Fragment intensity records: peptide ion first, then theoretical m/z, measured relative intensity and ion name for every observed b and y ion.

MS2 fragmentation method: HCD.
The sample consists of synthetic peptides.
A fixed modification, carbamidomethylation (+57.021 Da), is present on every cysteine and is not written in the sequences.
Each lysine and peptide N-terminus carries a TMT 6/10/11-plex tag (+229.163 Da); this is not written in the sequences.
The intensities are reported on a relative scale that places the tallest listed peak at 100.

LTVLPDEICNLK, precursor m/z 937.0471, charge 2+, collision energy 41
343.25  55 = b1
376.28  46 = y1
444.30  100 = b2
489.36  22 = y2
543.37  96 = b3
603.40  18 = y3
609.32  1 = y8²⁺
656.45  58 = b4
763.43  27 = y4
868.53  15 = b6
876.52  10 = y5
997.58  12 = b7
1005.56  11 = y6
1110.66  5 = b8
1120.59  5 = y7
1217.64  39 = y8
1330.72  7 = y9
1384.73  3 = b10
1429.79  2 = y10
1530.84  3 = y11

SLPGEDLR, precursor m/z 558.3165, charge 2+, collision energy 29
175.12  6 = y1
288.20  100 = y2
317.20  5 = b1
403.23  3 = y3
430.29  14 = b2
584.36  1 = b4
686.35  6 = y6
713.40  4 = b5
799.43  2 = y7
828.43  81 = b6
941.51  4 = b7

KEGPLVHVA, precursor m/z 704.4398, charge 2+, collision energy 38
189.12  2 = y2
326.18  22 = y3
425.25  2 = y4
435.78  5 = b4²⁺
492.32  64 = b5²⁺
541.85  96 = b6²⁺
587.43  6 = b1
610.38  100 = b7²⁺
659.92  13 = b8²⁺
692.41  1 = y7
716.47  7 = b2
773.49  4 = b3
870.54  1 = b4
983.63  20 = b5
1082.70  34 = b6

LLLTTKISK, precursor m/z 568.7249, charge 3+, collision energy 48
343.25  100 = b1
376.28  24 = y1
456.34  61 = b2
463.31  45 = y2
467.33  4 = y4²⁺
517.85  5 = y5²⁺
564.89  5 = b6²⁺
568.38  7 = y6²⁺
569.42  26 = b3
576.39  21 = y3
621.43  1 = b7²⁺
624.92  5 = y7²⁺
670.47  12 = b4
681.46  5 = y8²⁺
771.52  4 = b5
933.65  2 = y4
1034.70  2 = y5
1135.75  3 = y6

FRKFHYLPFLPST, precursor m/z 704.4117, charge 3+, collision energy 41
120.07  9 = y1
207.10  23 = y2
304.15  51 = y3
377.24  4 = b1
533.34  5 = b2
587.87  98 = b5²⁺
669.40  100 = b6²⁺
725.94  84 = b7²⁺
774.47  36 = b8²⁺
848.00  36 = b9²⁺
1037.67  5 = b4

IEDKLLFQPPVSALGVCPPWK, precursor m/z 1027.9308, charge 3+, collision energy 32
330.21  6 = y3²⁺
343.25  2 = b1
376.28  12 = y1
378.73  24 = y4²⁺
458.75  6 = y5²⁺
472.30  3 = b2
472.79  2 = b4²⁺
529.34  6 = b5²⁺
562.36  4 = y2
585.88  16 = b6²⁺
587.32  8 = b3
593.34  1 = y8²⁺
659.41  38 = y3
723.44  100 = b8²⁺
756.46  79 = y4
771.97  13 = b9²⁺
818.96  51 = y13²⁺
820.49  2 = b10²⁺
870.03  14 = b11²⁺
913.55  10 = b12²⁺
916.49  31 = y5
944.58  2 = b4
949.06  11 = b13²⁺
1005.61  11 = b14²⁺
1015.56  5 = y6
1034.12  13 = b15²⁺
1057.67  3 = b5
1072.58  19 = y7
1083.65  7 = b16²⁺
1163.67  5 = b17²⁺
1170.75  5 = b6
1185.67  8 = y8
1248.23  1 = y18²⁺
1256.70  3 = y9
1317.82  8 = b7
1343.73  4 = y10
1445.88  22 = b8
1539.86  2 = y12
1636.91  3 = y13

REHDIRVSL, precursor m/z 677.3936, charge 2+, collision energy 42
110.07  5 = immonium H
132.10  2 = y1
219.13  9 = y2
384.20  41 = b4²⁺
386.27  18 = b1
440.75  5 = b5²⁺
474.30  62 = y4
515.31  7 = b2
518.80  11 = b6²⁺
568.33  3 = b7²⁺
587.39  100 = y5
611.85  4 = b8²⁺
652.37  9 = b3
702.41  3 = y6
767.40  67 = b4
839.47  5 = y7
880.48  4 = b5
968.52  4 = y8

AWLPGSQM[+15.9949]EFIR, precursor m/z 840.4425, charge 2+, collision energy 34
175.12  26 = y1
288.20  3 = y2
301.21  74 = b1
435.27  15 = y3
487.29  95 = b2
540.76  3 = y9²⁺
564.31  5 = y4
600.37  100 = b3
697.42  1 = b4
754.44  3 = b5
969.54  3 = b7
983.46  1 = y8
1080.51  16 = y9
1193.60  2 = y10
1379.68  2 = y11

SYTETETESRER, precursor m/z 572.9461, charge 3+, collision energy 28
175.12  52 = y1
274.15  80 = y4²⁺
304.16  6 = y2
317.20  3 = b1
338.67  4 = y5²⁺
389.20  90 = y6²⁺
453.72  5 = y7²⁺
480.27  5 = b2
504.24  100 = y8²⁺
547.29  3 = y4
568.76  2 = y9²⁺
581.31  6 = b3
619.29  2 = y10²⁺
676.34  2 = y5
700.82  3 = y11²⁺
707.34  5 = b10²⁺
710.36  28 = b4
771.86  44 = b11²⁺
777.38  2 = y6
811.40  6 = b5
940.45  15 = b6
1170.54  7 = b8

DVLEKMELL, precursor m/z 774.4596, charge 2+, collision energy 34
132.10  1 = y1
245.19  1 = y2
345.20  38 = b1
444.27  21 = b2
522.33  22 = b5²⁺
557.35  16 = b3
587.85  28 = b6²⁺
652.37  100 = b7²⁺
686.39  18 = b4
708.91  45 = b8²⁺
862.53  11 = y5
991.57  8 = y6
1104.65  9 = y7
1203.72  7 = y8